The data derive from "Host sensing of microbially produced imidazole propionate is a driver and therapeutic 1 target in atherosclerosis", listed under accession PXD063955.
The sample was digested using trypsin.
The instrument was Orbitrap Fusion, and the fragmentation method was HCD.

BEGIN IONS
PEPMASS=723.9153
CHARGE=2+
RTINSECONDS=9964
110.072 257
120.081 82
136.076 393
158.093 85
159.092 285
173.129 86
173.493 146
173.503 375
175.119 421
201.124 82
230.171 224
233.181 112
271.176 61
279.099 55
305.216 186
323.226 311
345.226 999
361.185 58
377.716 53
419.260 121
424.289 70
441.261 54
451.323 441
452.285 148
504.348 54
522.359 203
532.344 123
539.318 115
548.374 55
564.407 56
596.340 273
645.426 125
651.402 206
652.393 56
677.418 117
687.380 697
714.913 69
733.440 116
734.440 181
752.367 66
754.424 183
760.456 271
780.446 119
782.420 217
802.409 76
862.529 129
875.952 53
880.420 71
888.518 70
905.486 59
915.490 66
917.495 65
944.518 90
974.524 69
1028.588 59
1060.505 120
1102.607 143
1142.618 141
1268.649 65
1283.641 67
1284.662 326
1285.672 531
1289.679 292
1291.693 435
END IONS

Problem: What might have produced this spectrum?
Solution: (+304.21)-NLIDAGVDGLR - near certain, 99%

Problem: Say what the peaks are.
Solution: 175.119 [y1] | 345.226 [y3] | 687.380 [y7] | 802.409 [y8] | 915.490 [y9] | 1028.588 [y10] | 419.260 [b1] | 532.344 [b2] | 645.426 [b3] | 760.456 [b4] | 888.518 [b6] | 1102.607 [b8] | 158.093 [y1-NH3] | 271.176 [y2-NH3] | 1142.618 [b9-NH3] | 504.348 [a2] | 714.913 [parent-H2O++] | 305.216 [intact tag]

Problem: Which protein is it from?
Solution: Inosine-5'-monophosphate dehydrogenase 1 (Impdh1, P50096), residues 312 to 322.

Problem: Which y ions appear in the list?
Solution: y1, y3, y7, y8, y9 and y10.

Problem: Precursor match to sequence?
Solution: The calculated m/z comes out at 723.9154, for an error of -0.2 ppm.